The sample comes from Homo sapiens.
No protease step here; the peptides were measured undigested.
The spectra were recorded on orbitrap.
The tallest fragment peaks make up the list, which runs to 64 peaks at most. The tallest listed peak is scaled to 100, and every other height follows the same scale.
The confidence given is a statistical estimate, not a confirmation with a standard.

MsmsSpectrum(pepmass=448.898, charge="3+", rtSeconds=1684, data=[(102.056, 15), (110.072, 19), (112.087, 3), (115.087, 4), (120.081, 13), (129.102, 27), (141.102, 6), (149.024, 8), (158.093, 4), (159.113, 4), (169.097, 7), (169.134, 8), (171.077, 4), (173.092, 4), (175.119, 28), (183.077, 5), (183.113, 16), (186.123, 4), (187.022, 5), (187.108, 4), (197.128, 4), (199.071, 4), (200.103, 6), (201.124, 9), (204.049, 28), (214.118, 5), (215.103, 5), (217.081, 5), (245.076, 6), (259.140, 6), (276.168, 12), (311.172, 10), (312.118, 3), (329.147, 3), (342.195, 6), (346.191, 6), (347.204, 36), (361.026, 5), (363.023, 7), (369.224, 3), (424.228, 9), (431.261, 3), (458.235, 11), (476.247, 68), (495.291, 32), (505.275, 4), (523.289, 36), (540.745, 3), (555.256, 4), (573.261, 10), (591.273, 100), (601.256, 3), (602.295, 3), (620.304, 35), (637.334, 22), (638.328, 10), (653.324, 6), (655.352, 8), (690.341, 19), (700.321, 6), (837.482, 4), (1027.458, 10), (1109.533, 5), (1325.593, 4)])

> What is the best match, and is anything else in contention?
ESKPVNVDEATR
Confidence in the match: high, 99%

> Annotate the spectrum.
| m/z | ion |
|---|---|
| 102.06 | a1 |
| 112.09 | immonium R-NH3 |
| 158.09 | y1-NH3 |
| 169.13 | internal-PV-CO |
| 173.09 | b3++ |
| 175.12 | y1 |
| 186.12 | internal-VN-CO |
| 187.11 | internal-VD-CO |
| 197.13 | internal-PV |
| 199.07 | b2-H2O |
| 214.12 | internal-VN |
| 215.10 | internal-VD |
| 217.08 | b2 |
| 245.08 | internal-DE |
| 259.14 | y2-NH3 |
| 276.17 | y2 |
| 311.17 | internal-PVN |
| 329.15 | internal-NVD |
| 347.20 | y3 |
| 458.24 | y4-H2O |
| 476.25 | y4 |
| 523.29 | b5-H2O |
| 573.26 | y5-H2O |
| 591.27 | y5 |
| 637.33 | b6-H2O |
| 690.34 | y6 |